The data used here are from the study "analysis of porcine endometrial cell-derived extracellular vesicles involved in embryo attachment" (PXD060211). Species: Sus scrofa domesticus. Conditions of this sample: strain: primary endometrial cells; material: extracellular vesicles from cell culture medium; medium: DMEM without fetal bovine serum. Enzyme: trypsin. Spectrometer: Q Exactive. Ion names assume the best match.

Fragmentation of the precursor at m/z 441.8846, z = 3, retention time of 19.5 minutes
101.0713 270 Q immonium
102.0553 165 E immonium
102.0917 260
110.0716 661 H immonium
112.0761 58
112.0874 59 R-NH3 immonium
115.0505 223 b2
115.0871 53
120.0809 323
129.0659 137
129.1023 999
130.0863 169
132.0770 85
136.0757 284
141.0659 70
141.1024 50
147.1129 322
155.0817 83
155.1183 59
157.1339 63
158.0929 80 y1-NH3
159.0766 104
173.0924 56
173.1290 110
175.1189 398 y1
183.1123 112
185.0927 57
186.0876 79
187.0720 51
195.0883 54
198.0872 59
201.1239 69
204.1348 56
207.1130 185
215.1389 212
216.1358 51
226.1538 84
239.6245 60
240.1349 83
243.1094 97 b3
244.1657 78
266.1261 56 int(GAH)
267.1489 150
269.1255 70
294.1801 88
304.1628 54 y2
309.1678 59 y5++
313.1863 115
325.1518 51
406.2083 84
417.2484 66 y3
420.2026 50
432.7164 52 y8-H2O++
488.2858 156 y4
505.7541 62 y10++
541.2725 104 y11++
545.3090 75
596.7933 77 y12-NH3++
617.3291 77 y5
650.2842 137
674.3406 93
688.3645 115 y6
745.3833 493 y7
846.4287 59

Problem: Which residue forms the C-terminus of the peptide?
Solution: R, arginine.

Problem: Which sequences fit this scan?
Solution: GGQAGAHGAEALER (confident)